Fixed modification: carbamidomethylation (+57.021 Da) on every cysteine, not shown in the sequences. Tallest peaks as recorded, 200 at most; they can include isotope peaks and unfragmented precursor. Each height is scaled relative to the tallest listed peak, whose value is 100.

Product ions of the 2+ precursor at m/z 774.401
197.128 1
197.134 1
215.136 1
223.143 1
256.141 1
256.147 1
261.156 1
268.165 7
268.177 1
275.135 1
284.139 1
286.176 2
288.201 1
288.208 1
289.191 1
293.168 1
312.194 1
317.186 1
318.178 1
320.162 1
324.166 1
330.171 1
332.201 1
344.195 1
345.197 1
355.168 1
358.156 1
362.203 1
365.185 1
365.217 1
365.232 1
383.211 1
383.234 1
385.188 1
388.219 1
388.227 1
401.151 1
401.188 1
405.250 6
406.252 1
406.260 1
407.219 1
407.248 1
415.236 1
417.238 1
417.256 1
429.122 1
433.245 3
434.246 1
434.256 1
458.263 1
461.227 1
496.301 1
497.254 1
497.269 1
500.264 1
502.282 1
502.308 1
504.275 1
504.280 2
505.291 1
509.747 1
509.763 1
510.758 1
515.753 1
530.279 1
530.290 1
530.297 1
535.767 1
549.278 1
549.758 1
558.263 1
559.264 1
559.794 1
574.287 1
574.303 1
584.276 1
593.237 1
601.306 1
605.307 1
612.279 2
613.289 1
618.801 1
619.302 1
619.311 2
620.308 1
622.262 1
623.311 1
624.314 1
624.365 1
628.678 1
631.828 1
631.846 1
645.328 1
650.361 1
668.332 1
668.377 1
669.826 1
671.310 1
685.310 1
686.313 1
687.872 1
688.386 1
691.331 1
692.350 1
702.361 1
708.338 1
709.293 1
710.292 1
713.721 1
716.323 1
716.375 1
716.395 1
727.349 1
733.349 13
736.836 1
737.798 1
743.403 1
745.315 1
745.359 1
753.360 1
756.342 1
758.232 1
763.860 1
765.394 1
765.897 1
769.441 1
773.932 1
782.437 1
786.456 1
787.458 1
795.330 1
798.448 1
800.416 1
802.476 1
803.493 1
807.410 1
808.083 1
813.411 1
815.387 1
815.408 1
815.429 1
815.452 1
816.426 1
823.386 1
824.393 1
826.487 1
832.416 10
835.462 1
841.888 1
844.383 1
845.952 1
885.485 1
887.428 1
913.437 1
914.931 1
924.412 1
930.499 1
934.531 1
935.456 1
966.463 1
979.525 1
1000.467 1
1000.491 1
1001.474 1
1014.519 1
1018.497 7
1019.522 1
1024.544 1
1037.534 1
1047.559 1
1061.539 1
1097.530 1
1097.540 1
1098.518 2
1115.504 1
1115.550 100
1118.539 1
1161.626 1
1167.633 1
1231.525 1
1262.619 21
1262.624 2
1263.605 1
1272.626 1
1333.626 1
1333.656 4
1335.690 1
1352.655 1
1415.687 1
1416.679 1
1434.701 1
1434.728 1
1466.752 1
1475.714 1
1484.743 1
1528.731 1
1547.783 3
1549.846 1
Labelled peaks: 197.128 (b2-H2O+), 256.147 (int(PW-CO)), 268.165 (b3-H2O+), 284.139 (int(PW)), 286.176 (b3+), 288.201 (y2+), 320.162 (int(TAF)), 383.211 (int(PWV)), 405.250 (a4+), 406.252 (a4+ M+1), 415.236 (b4-H2O+), 433.245 (b4+), 434.246 (b4+ M+1), 497.254 (int(PWVN)), 504.280 (y4+), 509.747 (y8++), 530.279 (int(FPWV)), 530.297 (b5+), 549.278 (y9-H2O++), 612.279 (int(PWVND)), 619.311 (y5+), 688.386 (a6+), 716.323 (y6-NH3+), 716.375 (b6+), 733.349 (y6+), 765.394 (parent-H2O++), 765.897 (parent-H2O++ M+1), 815.387 (y7-NH3+), 815.452 (b7+), 832.416 (y7+), 1000.491 (y8-H2O+), 1001.474 (y8-NH3+), 1018.497 (y8+), 1097.540 (y9-H2O+), 1098.518 (y9-NH3+), 1115.550 (y9+), 1262.619 (y10+), 1333.656 (y11+), 1434.701 (y12+), 1547.783 (parent+)
Candidate peptides:
#1 ITAFPWVNDSELR [99%]
Mods: none; Elemental formula: C71H106N18O21; Intensity explained: 79%; Bond coverage: 10 of 12; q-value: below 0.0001; Observed mass: 1546.787 Da

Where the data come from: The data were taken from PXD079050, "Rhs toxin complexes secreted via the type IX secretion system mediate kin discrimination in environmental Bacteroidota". The sample was obtained from Chryseobacterium nematophagum. Recorded for this sample: material: culture supernatant (secreted proteins); time: overnight culture; extract: TCA precipitation. Protease: trypsin. Tandem mass spectra were obtained on timsTOF HT.